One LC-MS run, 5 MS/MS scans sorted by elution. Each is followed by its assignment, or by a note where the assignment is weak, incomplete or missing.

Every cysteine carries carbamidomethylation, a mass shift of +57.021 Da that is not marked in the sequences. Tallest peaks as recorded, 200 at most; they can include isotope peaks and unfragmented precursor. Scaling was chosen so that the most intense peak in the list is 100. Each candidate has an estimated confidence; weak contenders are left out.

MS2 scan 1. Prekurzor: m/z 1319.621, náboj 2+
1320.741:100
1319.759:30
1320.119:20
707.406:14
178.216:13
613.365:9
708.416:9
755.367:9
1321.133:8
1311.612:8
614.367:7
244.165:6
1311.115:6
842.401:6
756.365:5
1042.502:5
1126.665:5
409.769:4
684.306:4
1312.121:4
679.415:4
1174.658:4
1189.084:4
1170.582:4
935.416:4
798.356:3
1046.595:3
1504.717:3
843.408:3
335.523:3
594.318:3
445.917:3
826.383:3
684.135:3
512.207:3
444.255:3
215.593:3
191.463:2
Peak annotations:
  244.165 y2
  755.367 y8
  842.401 y9
  1170.582 y12
  684.306 b7
  798.356 b8
  935.416 b9
  1311.115 prec-NH3++
  756.365 y8 isotope
  843.408 y9 isotope
  1311.612 prec-NH3++ isotope
  1312.121 prec-NH3++ 2nd isotope
Candidate sequences:
1) FN[Deamidated]GGGHINHSIFWTNLSPNGGGEPK: 65%
2) FNGGGHIN[Deamidated]HSIFWTNLSPNGGGEPK: 10%
The peaks do not settle the modification site.

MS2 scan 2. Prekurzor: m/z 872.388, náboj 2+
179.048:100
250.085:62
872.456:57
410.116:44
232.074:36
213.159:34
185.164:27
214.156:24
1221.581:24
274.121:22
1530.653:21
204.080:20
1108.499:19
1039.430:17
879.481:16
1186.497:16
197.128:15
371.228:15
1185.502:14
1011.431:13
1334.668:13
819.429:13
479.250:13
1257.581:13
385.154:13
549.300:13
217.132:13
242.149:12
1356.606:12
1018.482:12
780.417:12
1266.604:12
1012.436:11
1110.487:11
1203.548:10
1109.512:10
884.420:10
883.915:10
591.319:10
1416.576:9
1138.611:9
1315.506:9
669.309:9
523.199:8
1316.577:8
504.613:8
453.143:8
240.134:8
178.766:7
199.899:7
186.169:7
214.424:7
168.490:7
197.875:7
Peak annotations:
  179.048 y1
  250.085 y2
  410.116 y3
  523.199 y4
  371.228 b3
  819.429 b7
  1108.499 b9
  1221.581 b10
  1334.668 b11
  232.074 y2-H2O
  240.134 b2-H2O
  453.143 int YEC
  1109.512 b9 isotope
Candidate sequences:
1) EKLDGLYECILCAC: 99%

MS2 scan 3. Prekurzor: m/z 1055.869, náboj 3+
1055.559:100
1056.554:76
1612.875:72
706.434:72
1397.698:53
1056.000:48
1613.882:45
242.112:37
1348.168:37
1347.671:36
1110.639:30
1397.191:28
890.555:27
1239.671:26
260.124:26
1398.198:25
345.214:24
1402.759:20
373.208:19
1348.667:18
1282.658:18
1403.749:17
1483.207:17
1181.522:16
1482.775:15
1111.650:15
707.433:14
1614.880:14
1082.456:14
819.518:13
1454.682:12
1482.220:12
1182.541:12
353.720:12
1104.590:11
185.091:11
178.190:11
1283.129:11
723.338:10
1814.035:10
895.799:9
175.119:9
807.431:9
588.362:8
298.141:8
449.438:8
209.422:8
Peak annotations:
  175.119 y1
  706.434 y6
  353.720 y6++
  819.518 y7
  890.555 y8
  1110.639 y10
  1239.671 y11
  1402.759 y12
  1612.875 y14
  1347.671 y25++
  1397.191 y26++
  260.124 b3
  373.208 b4
  345.214 y6-NH3++
  185.091 b2-H2O
  242.112 b3-H2O
  723.338 int PIYEGY
  707.433 y6 isotope
  1111.650 y10 isotope
  1348.168 y25++ isotope
  1348.667 y25++ 2nd isotope
  1397.698 y26++ isotope
  1398.198 y26++ 2nd isotope
  1613.882 y14 isotope
  1614.880 y14 2nd isotope
Candidate sequences:
1) TTGIVMDSGDGVT[Dehydrated]HTVPIYEGYALPHAILR: 10%
2) TTGIVMDSGDGVTHT[Dehydrated]VPIYEGYALPHAILR: 10%
3) TTGIVMD[Dehydrated]SGDGVTHTVPIYEGYALPHAILR: 10%
4) TTGIVMDSGD[Dehydrated]GVTHTVPIYEGYALPHAILR: 10%
The peaks do not settle the modification site.

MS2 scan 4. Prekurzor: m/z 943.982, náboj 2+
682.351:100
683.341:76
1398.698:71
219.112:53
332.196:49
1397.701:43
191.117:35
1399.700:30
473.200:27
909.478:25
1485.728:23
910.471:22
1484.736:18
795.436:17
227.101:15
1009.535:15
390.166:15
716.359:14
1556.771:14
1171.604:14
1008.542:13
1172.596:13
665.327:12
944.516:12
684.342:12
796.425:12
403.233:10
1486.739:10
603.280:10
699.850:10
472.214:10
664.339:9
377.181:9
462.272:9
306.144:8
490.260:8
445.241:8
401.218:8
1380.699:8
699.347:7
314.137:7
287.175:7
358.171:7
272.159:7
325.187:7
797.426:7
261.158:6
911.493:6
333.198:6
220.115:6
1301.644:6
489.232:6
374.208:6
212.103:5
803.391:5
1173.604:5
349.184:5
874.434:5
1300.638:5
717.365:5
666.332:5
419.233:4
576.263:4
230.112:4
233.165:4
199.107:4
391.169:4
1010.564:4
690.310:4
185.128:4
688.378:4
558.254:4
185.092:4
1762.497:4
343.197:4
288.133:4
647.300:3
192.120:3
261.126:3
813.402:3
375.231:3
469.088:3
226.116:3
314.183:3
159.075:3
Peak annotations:
  358.171 y4
  472.214 y5
  682.351 y7
  795.436 y8
  909.478 y9
  1008.542 y10
  1171.604 y11
  1300.638 y12
  1397.701 y13
  699.347 y13++
  1484.736 y14
  219.112 b2
  332.196 b3
  403.233 b4
  490.260 b5
  716.359 b7
  665.327 y7-NH3
  314.183 b3-H2O
  191.117 a2
  462.272 a5
  159.075 int AS
  185.092 int SP
  185.128 int LA
  199.107 int PE-CO
  227.101 int PE
  233.165 int FL-CO
  261.158 int FL
  272.159 int LAS
  314.137 int SPE
  325.187 int NLP
  377.181 int YVN
  390.166 int PEY
  489.232 int PEYV
  603.280 int PEYVN
  192.120 a2 isotope
  220.115 b2 isotope
  333.198 b3 isotope
  391.169 int PEY isotope
  666.332 y7-NH3 isotope
  699.850 y13++ isotope
  717.365 b7 isotope
  1301.644 y12 isotope
  1398.698 y13 isotope
  1399.700 y13 2nd isotope
  1485.728 y14 isotope
  1486.739 y14 2nd isotope
Candidate sequences:
1) AFLASPEYVNLPINGN[Ammonia-loss]GK: 60%
2) AFLASPEYVNLPIN[Ammonia-loss]GNGK: 10%
The peaks do not settle the modification site.

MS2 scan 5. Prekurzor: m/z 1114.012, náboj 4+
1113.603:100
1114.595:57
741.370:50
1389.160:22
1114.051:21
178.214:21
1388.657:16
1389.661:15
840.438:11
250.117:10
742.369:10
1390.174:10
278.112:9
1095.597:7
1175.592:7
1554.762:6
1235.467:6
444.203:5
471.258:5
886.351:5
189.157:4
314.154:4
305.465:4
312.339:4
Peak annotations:
  444.203 y3
  741.370 y6
  840.438 y7
  1388.657 y24++
  278.112 b2
  1235.467 b10
  250.117 a2
  742.369 y6 isotope
  1389.160 y24++ isotope
  1389.661 y24++ 2nd isotope
  1390.174 y24++ 3rd isotope
Candidate sequences:
1) NYMDAQYYGEIGIGTPPQCFTVVFDTGSSNLWVPSIHCK isolated at M+1: 60%

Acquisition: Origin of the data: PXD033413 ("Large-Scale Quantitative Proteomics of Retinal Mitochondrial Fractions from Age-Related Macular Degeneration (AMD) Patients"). Organism(s): Homo sapiens. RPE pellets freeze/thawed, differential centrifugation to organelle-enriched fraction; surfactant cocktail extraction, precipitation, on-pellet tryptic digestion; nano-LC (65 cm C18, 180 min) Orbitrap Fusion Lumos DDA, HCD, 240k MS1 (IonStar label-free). Conditions of this sample: material: retinal pigment epithelium, organelle-enriched fraction; clinical group: early AMD (Minnesota Grading System stage 2). Digestion enzyme: trypsin. Instrument: Orbitrap Fusion Lumos.